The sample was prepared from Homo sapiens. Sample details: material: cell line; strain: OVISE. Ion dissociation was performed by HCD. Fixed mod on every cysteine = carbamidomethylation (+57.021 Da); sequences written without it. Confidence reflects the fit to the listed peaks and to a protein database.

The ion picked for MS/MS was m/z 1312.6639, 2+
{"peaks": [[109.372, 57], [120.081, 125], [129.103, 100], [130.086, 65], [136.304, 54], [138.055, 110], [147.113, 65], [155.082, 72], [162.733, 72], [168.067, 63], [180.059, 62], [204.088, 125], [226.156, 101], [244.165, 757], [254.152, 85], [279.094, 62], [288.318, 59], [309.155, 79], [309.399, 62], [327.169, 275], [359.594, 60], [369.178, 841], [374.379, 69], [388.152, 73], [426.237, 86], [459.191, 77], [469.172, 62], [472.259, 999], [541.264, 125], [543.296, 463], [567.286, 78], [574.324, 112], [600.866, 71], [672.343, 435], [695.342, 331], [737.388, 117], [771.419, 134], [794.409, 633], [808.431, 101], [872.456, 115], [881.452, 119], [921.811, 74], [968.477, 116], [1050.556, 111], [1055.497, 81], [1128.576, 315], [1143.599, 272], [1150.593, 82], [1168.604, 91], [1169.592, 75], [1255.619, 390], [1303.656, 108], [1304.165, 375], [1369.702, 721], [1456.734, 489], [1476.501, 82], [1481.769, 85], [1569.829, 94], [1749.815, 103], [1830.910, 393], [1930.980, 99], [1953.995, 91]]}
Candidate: PGVDPTQVSSSLSPEGTLTVEAPMPK, probability 99%
PTMs: none | Elemental formula: C113H186N28O41S | Error: +3.1 ppm | Explained intensity: 79% | Protein's organism: Homo sapiens | Observed mass: 2623.313 Da | Order taken from the database: P1-G2, P5-T6, P14-E15, G16-L18, P23-M24
Peak annotations: 129.10 y1-18 | 130.09 y1-17 | 147.11 y1 | 155.08 b2 | 226.16 a3 | 244.17 y2 | 254.15 b3 | 309.16 PTQ-18 internal | 327.17 PTQ internal | 369.18 b4 | 426.24 PTQV internal | 472.26 y4 | 543.30 y5 | 567.29 b6 | 672.34 y6 | 695.34 b7 | 771.42 y7 | 794.41 b8 | 872.46 y8 | 881.45 b9 | 968.48 b10 | 1055.50 b11 | 1128.58 y22^2+ | 1143.60 y11 | 1150.59 b12-18 | 1168.60 b12 | 1255.62 b13 | 1303.66 prec-18^2+ | 1304.17 prec-17^2+ | 1369.70 y13 | 1456.73 y14 | 1569.83 y15 | 1830.91 y18